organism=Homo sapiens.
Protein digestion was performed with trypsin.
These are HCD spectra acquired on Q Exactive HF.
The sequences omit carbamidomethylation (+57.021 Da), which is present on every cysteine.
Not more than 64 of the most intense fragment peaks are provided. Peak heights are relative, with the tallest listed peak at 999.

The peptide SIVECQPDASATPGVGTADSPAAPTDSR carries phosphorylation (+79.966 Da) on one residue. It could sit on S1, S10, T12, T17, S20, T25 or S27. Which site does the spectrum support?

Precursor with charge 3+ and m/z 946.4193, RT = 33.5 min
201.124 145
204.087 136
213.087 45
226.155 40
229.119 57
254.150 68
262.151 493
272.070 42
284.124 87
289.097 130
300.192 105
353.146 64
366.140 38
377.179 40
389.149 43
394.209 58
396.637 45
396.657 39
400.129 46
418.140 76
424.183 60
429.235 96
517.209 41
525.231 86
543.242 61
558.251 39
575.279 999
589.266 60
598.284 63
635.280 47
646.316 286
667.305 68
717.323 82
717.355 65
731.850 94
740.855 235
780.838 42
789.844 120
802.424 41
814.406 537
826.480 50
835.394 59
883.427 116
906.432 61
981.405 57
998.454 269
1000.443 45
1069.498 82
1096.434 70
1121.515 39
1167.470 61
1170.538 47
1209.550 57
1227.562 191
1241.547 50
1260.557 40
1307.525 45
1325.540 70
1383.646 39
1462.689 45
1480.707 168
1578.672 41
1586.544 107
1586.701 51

The ion evidence from y9 at 981.405, y10 at 1096.434 and y11 at 1167.470 matches a modified S20 and not a modification on T17. On the basis of y5 at 575.279, y6 at 646.316 and y8 at 814.406, the site that fits is S20, not T25. Ion(s) y2 at 262.151, y5 at 575.279 and y8 at 814.406: match for S20, no match for S27. Modified at S20: SIVECQPDASATPGVGTADS(+79.97)PAAPTDSR.

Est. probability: 0.99
Peak assignments: y2 (262.151); y3 (377.179); y5 (575.279); y6 (646.316); y7 (717.355); y8 (814.406); y9 (981.405); y10 (1096.434); y11 (1167.470); y13 (1325.540); y16 (1578.672); y16^2+ (789.844); b2 (201.124); b3 (300.192); b4 (429.235); b5 (589.266); b6 (717.323); b9 (1000.443); y5-NH3 (558.251); y9-H3PO4 (883.427); y10-H3PO4 (998.454); y11-H3PO4 (1069.498); y12-H3PO4 (1170.538); y13-H3PO4 (1227.562); y13-H2O (1307.525); y15-H3PO4 (1383.646); y16-H3PO4 (1480.707); y16-H3PO4^2+ (740.855); y16-H2O^2+ (780.838); b12-H2O (1241.547); PD internal (213.087); VE internal (229.119); PGV internal (254.150); PDA internal (284.124); CQ internal (289.097); VEC internal (389.149); ECQ-H2O internal (400.129); ECQ internal (418.140); VECQ internal (517.209); PDASAT internal (543.242)